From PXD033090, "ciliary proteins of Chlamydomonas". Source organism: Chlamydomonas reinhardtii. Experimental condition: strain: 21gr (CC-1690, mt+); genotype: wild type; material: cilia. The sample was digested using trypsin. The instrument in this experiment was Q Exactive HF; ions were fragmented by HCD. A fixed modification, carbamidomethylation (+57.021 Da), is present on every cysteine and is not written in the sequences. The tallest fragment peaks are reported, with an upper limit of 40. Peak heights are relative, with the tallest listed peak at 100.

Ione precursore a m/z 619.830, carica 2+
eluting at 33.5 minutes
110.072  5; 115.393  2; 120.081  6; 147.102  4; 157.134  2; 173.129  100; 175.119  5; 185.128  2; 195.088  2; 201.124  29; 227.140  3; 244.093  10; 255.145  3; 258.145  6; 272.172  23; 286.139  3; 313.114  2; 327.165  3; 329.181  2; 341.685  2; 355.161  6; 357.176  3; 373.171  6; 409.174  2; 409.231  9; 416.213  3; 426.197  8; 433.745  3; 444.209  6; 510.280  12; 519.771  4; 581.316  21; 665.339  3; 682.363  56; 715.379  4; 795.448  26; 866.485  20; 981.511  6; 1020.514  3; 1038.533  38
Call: SLGDALTATHPR
Probability correct: 99%
Molecular formula: C52H87N17O18 | Theoretical neutral mass: 1237.6415 Da | Explained intensity: 93% | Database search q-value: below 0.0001 | From protein: Uncharacterized protein (CHLRE_02g095149v5, A0A2K3E1X6) | Residues: 58-69 | Organism: Chlamydomonas reinhardtii | Residues whose order the peaks leave open: S1-L2
Fragment ions:
110.072 → immonium H
157.134 → AL-CO internal
173.129 → a2
175.119 → y1
185.128 → AL internal
201.124 → b2
244.093 → GDA internal
255.145 → y2-NH3
258.145 → b3
272.172 → y2
286.139 → LGD internal
341.685 → y6(2+)
355.161 → b4-H2O
357.176 → LGDA internal
373.171 → b4
409.231 → y3
416.213 → a5
426.197 → b5-H2O
433.745 → y8(2+)
444.209 → b5
510.280 → y4
519.771 → y10(2+)
581.316 → y5
665.339 → y6-NH3
682.363 → y6
795.448 → y7
866.485 → y8
981.511 → y9
1020.514 → y10-H2O
1038.533 → y10